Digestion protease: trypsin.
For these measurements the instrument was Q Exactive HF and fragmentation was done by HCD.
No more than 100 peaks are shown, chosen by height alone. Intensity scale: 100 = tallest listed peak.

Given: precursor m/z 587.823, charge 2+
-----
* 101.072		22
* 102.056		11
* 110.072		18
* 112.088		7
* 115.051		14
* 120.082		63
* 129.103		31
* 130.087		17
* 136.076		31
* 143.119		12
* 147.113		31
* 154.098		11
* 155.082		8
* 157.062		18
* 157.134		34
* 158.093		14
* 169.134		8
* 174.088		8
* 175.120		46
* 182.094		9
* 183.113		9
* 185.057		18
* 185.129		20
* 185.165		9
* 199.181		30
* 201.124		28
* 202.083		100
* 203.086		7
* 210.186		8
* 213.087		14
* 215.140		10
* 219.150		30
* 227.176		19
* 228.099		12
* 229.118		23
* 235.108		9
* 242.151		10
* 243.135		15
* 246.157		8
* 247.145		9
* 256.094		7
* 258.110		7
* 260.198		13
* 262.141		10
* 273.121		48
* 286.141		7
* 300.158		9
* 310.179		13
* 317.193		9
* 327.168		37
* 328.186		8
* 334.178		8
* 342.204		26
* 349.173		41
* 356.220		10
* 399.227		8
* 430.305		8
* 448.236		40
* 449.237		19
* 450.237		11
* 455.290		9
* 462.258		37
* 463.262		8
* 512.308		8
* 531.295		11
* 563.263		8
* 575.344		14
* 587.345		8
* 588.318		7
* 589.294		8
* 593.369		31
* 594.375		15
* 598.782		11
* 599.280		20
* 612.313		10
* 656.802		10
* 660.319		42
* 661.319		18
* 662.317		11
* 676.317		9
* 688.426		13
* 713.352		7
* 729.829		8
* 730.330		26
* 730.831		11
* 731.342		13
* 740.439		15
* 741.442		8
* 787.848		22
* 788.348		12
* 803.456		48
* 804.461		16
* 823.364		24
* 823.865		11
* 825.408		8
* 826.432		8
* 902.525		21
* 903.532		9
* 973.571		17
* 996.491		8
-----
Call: SNAVDLIISDK [99%]
Chemical formula: C50H87N13O19; Explained intensity: 31%; Backbone bonds with an ion: 9 of 10; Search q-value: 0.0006; Stretches of unproven order: S1-N2
Annotation:
  147.113 y1 +K
  262.141 y2 +D
  349.173 y3 +S
  462.258 y4 +I
  575.344 y5 +I
  688.426 y6 +L
  803.456 y7 +D
  902.525 y8 +V
  202.083 b2 +SN
  273.121 b3 +A
  129.103 y1-H2O
  130.087 y1-NH3
  185.057 b2-NH3
  256.094 b3-NH3
  174.088 a2
  286.141 internal-AVD
  328.186 internal-VDL
  342.204 internal-DLI
  399.227 internal-AVDL
  455.290 internal-DLII
  203.086 b2 isotope
  463.262 y4 isotope
  804.461 y7 isotope
  903.532 y8 isotope